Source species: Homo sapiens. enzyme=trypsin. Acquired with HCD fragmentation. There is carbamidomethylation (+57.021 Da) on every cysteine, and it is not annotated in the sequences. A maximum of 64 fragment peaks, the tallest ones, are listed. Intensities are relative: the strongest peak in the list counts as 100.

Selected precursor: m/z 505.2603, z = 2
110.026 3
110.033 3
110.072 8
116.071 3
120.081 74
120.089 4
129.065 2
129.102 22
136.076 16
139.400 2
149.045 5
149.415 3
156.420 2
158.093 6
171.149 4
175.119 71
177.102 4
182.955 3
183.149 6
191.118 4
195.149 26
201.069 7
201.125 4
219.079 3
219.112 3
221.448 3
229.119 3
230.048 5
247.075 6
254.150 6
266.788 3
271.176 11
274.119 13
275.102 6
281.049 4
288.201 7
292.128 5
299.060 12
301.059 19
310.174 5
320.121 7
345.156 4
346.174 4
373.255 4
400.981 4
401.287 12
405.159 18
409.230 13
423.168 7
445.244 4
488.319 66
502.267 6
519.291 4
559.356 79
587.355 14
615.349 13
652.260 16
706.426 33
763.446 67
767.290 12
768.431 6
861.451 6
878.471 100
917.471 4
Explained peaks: 878.471 (y8); 559.356 (y5); 120.081 (imm. F); 175.119 (y1); 763.446 (y7); 488.319 (y4); 706.426 (y6); 401.287 (y3); 271.176 (y2-NH3); 288.201 (y2); 320.121 (int(N[+0.9840]GF)); 861.451 (y8-NH3); 158.093 (y1-NH3); 247.075 (b2); 230.048 (b2-NH3); 191.118 (int(FA-CO)); 201.125 (int(SL)); 219.079 (a2); 219.112 (int(FA))
Peptide: MN[+0.9840]GFASLLR 99%
PTMs: deamidation on N2
Error: -0.2 ppm
Matched intensity: 63%
Bond coverage: 8 of 8
Protein: Collectin-10 (COLEC10, Q9Y6Z7)
Position in protein: 1-9
Protein's organism: Homo sapiens
Measured neutral mass: 1008.506 Da